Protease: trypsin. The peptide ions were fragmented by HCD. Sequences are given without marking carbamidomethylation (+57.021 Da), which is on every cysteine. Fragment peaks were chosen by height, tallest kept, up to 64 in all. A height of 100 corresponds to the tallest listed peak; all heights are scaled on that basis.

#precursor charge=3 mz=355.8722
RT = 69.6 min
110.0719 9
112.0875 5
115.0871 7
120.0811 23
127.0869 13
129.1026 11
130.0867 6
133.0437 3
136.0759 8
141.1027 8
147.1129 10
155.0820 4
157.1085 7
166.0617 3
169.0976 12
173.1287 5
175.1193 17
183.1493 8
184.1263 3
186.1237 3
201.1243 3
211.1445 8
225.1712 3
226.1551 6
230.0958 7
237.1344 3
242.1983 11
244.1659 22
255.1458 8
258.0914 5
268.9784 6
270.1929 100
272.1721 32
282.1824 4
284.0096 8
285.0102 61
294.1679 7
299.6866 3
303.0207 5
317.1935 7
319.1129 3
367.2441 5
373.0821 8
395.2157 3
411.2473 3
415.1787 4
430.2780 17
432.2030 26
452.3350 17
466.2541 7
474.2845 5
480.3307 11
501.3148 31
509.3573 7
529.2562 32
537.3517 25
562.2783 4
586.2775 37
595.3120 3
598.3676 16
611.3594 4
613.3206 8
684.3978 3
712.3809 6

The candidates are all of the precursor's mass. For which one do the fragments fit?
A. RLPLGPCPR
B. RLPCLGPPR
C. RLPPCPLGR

A (RLPLGPCPR). Totals of matched b and y ions: 10 for A, 5 for B and 4 for C.

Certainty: firm, 99%
Peak identities:
  270.1929 b2
  586.2775 y5
  529.2562 y4
  272.1721 y2
  432.2030 y3
  537.3517 b5
  452.3350 a4
  175.1193 y1
  127.0869 b2-NH3^2
  242.1983 a2
  480.3307 b4
  183.1493 int(LP-CO)
  255.1458 y2-NH3
  211.1445 int(LP)
  157.1085 y1-H2O
  509.3573 a5
  230.0958 int(PC-CO)
  258.0914 int(PC)
  367.2441 b3
  112.0875 imm(R-NH3)
  155.0820 int(GP)
  415.1787 y3-NH3
  133.0437 imm(C(cam))
  184.1263 b3^2